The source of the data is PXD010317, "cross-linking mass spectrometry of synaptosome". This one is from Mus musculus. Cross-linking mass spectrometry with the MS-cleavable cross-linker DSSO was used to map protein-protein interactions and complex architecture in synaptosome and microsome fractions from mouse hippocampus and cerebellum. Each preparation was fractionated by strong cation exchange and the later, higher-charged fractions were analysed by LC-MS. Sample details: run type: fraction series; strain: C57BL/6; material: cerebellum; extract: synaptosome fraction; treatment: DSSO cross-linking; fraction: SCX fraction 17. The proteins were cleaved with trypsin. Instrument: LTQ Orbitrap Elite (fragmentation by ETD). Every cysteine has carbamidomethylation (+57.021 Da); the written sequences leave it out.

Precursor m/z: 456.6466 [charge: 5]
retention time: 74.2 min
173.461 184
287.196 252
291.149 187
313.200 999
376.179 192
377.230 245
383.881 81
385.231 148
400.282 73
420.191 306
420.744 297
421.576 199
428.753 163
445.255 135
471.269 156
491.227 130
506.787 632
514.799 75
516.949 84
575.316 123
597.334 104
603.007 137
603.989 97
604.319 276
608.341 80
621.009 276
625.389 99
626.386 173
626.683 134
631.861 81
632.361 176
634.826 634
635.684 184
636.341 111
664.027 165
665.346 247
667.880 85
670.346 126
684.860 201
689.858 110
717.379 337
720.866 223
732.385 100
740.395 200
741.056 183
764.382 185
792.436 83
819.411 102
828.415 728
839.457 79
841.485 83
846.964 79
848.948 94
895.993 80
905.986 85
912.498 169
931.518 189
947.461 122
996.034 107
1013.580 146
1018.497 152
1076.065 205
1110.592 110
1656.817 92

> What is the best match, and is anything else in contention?
AAMEALQSQALHATSQQPLRK
Est. probability: 0.99

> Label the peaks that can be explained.
z2 +RK = 287.196; z3 +L = 400.282; z5 +QP = 625.389; z5++ = 313.200; z6++ +Q = 377.230; z7++ +S = 420.744; z8++ +T = 471.269; z9++ +A = 506.787; z10++ +H = 575.316; z10+++ = 383.881; z11++ +L = 631.861; z11+++ = 421.576; z12+++ +A = 445.255; z14+++ +SQ = 516.949; z16+++ +LQ = 597.334; z17+++ +A = 621.009; z18+++ +E = 664.027; c3 +AAM = 291.149; c4 +E = 420.191; c5 +A = 491.227; c6 +L = 604.319; c8 +QS = 819.411; c9 +Q = 947.461; c10 +A = 1018.497; c12++ +LH = 634.826; c13++ +A = 670.346; c14++ +T = 720.866; c15++ +S = 764.382; c16++ +Q = 828.415; c20+++ = 717.379; z7+H = 841.485; z9+H = 1013.580

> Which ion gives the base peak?
The annotation at m/z 313.200 is z5++, which stands for the last 5 residues (QPLRK), charge 2+.

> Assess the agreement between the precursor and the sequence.
Compared with the calculated m/z (456.6443), the error amounts to +5.0 ppm.

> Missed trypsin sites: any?
Count: 1. Location: after R20.